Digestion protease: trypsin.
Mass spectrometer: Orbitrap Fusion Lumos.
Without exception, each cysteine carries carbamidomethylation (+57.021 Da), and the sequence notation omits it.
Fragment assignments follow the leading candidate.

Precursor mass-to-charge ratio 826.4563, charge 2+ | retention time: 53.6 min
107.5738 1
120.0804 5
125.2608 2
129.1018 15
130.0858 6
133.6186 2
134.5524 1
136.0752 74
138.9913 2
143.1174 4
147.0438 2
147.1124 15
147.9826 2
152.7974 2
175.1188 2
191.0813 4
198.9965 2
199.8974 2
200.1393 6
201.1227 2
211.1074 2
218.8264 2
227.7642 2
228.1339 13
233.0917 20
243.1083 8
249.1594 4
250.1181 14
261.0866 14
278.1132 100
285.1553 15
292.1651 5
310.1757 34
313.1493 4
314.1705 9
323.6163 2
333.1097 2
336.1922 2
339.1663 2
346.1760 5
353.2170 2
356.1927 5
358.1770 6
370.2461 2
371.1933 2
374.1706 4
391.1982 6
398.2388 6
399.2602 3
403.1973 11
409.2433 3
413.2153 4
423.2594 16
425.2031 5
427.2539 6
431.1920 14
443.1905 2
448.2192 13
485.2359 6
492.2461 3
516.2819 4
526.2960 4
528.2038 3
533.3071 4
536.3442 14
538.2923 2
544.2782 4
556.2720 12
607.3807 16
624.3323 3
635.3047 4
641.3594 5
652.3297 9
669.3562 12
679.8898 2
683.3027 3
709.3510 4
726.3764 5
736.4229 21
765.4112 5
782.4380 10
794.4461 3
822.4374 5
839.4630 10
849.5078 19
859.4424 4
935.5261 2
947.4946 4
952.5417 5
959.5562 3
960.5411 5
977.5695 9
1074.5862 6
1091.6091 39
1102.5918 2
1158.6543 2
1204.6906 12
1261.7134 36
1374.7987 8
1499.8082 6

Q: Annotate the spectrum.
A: 129.1018 y(1)-H2O+, 130.0858 y(1)-NH3+, 136.0752 imm. Y, 147.1124 y(1)+, 200.1393 internal NL-CO, 228.1339 internal NL, 243.1083 internal NQ, 250.1181 a(2)+, 261.0866 b(2)-NH3+, 278.1132 b(2)+, 285.1553 internal NLG, 292.1651 y(2)-H2O+, 310.1757 y(2)+, 314.1705 internal LEA, 356.1927 internal INQ, 371.1933 internal QLE, 374.1706 b(3)-NH3+, 391.1982 b(3)+, 398.2388 internal NLGI, 413.2153 internal GINQ, 423.2594 y(3)+, 427.2539 internal LEAL, 431.1920 b(4)-NH3+, 448.2192 b(4)+, 485.2359 internal NQLE, 536.3442 y(4)+, 544.2782 b(5)-NH3+, 607.3807 y(5)+, 736.4229 y(6)+, 849.5078 y(7)+, 959.5562 y(8)-H2O+, 960.5411 y(8)-NH3+, 977.5695 y(8)+, 1074.5862 y(9)-NH3+, 1091.6091 y(9)+, 1204.6906 y(10)+, 1261.7134 y(11)+, 1374.7987 y(12)+

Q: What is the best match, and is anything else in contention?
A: YNLGINQLEALIYK (confidence 99%)

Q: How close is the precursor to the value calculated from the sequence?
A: Theoretical m/z 826.4563; mass error 0.0 ppm.